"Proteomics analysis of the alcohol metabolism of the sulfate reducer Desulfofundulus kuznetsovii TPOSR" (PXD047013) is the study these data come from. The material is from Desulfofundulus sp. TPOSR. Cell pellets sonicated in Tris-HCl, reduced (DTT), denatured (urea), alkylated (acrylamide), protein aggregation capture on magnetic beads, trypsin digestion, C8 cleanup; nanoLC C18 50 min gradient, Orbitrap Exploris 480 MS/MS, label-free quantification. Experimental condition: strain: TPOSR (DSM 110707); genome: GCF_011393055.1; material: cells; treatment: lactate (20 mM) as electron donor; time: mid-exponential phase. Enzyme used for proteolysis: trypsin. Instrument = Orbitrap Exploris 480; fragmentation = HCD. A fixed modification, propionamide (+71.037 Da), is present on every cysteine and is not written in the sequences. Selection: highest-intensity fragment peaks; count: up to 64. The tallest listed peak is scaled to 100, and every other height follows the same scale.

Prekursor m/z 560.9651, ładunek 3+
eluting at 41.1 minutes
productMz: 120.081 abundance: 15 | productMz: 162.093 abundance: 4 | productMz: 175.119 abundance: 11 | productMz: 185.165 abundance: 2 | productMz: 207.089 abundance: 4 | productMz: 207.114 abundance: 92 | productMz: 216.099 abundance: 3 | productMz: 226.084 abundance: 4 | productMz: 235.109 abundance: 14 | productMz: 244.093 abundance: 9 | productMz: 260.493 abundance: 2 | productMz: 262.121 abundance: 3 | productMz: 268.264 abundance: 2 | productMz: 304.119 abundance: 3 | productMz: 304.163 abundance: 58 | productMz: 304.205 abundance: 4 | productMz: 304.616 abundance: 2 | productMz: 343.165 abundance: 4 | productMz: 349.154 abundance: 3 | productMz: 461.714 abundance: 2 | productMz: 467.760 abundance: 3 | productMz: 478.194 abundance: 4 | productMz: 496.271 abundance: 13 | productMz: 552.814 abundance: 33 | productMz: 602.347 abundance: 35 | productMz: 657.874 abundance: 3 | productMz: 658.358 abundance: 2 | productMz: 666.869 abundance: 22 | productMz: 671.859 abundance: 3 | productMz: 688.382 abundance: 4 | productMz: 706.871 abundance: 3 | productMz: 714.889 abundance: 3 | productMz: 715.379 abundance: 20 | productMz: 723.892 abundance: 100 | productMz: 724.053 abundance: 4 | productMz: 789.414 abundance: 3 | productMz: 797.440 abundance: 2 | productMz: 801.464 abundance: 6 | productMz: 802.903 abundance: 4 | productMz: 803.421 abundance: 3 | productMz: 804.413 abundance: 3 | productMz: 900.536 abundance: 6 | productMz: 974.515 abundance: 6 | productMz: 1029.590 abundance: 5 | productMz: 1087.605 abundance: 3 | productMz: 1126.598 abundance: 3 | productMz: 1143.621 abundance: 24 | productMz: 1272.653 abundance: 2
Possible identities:
* SFNEVLGLFRVDER 99%
Modified residues: none
Monoisotopic mass: 1679.8631 Da
Error: +6.2 ppm
Explained intensity: 82%
Residues the ladder does not order: S1-F2, L8-D12
What each peak is: 175.119 = y1, 304.163 = y2, 467.760 = y7^2, 496.271 = y8^2, 552.814 = y9^2, 602.347 = y10^2, 666.869 = y11^2, 723.892 = y12^2, 235.109 = b2, 349.154 = b3, 478.194 = b4, 803.421 = y6-H2O, 974.515 = y8-NH3, 658.358 = y11-NH3^2, 714.889 = y12-H2O^2, 715.379 = y12-NH3^2, 207.114 = a2, 216.099 = int. NE-CO, 226.084 = int. NE-H2O, 244.093 = int. NE, 262.121 = int. FN, 343.165 = int. NEV, 120.081 = imm(F)